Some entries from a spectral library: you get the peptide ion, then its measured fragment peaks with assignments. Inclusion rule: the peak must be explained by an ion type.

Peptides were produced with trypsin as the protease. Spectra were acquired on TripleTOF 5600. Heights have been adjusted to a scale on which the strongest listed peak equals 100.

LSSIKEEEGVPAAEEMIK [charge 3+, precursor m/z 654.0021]
• 260.1941 [10] y2
• 270.1469 [11] b3-18
• 498.2183 [23] internal PAAEE
• 520.2784 [8] y4
• 631.3137 [7] y5-18
• 649.3253 [15] y5
• 720.3624 [38] y6
• 769.3978 [8] b7-18
• 773.3772 [14] y7-18
• 785.3885 [11] b15^2
• 787.4195 [9] b7
• 791.4019 [37] y7
• 888.4489 [100] y8
• 955.4600 [16] b9-18
• 973.4830 [39] b9
• 1054.5542 [7] b10-18
• 1072.5588 [32] b10
Confidence in the match: firm

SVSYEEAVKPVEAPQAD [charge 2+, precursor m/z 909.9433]
• 187.1057 [20] b2
• 274.1370 [30] b3
• 315.1277 [16] y3-18
• 326.1682 [28] internal PVE
• 380.1429 [24] internal SYE
• 397.2098 [36] internal PVEA
• 419.1964 [23] b4-18
• 430.1979 [100] y4
• 454.2625 [16] internal KPVE
• 548.2388 [21] b5-18
• 677.2778 [16] b6-18
• 748.3185 [33] b7-18
• 766.3332 [20] b7
• 826.3936 [22] y8
• 847.3744 [18] b8-18
• 865.3901 [21] b8
• 954.4934 [58] y9
• 975.4931 [23] b9-18
• 1053.5469 [20] y10
• 1124.5948 [17] y11
• 1253.6337 [20] y12
• 1389.6865 [53] b13
Confidence in the match: firm

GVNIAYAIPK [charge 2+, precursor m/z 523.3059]
• 129.0990 [35] a2
• 244.1644 [66] y2
• 271.1367 [62] b3
• 357.2462 [42] y3
• 384.2203 [29] b4
• 455.2694 [25] b5
• 591.3552 [38] y5
• 662.3903 [100] y6
• 689.3552 [19] b7
• 775.4704 [26] y7
• 785.4317 [24] b8-17
• 889.5051 [57] y8
Confidence in the match: good

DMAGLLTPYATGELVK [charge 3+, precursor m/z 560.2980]
• 247.0766 [31] b2
• 545.3265 [20] y5
• 646.3737 [74] y6
• 717.4004 [100] y7
• 862.4536 [12] y8-18
• 880.4806 [37] y8
• 977.5228 [70] y9
• 1078.5571 [26] y10
• 1191.6393 [12] y11
Confidence in the match: firm

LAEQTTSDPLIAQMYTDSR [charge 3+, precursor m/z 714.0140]
• 262.1497 [62] y2
• 377.1715 [15] y3
• 478.2228 [25] y4
• 626.3143 [12] b6-18
• 639.3174 [12] y11-17^2
• 641.2870 [100] y5
• 731.3657 [16] b7
• 772.3328 [86] y6
• 828.3643 [29] b8-18
• 846.3810 [42] b8
• 883.3610 [23] y7-17
• 900.3967 [72] y7
• 971.4345 [84] y8
• 1056.5201 [77] b10
• 1084.5059 [24] y9
Confidence in the match: firm

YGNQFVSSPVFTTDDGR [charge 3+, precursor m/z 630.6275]
• 120.0785 [33] immonium F
• 232.1400 [54] y2
• 330.1473 [19] y3-17
• 347.1632 [30] y3
• 390.1767 [11] internal NQF
• 447.2057 [12] y8-17^2
• 462.1948 [23] y4
• 463.1905 [16] b4
• 563.2425 [48] y5
• 593.2285 [15] b5-17
• 610.2647 [21] b5
• 664.2936 [70] y6
• 692.3094 [11] b6-17
• 709.3273 [12] b6
• 778.3479 [13] b7-18
• 793.3505 [18] y7-18
• 811.3596 [100] y7
• 865.3865 [28] b8-18
• 883.3955 [13] b8
• 892.4268 [10] y8-18
• 910.4414 [12] y8
• 1007.4773 [22] y9
• 1061.5040 [9] b10-18
• 1079.5192 [14] b10
Confidence in the match: firm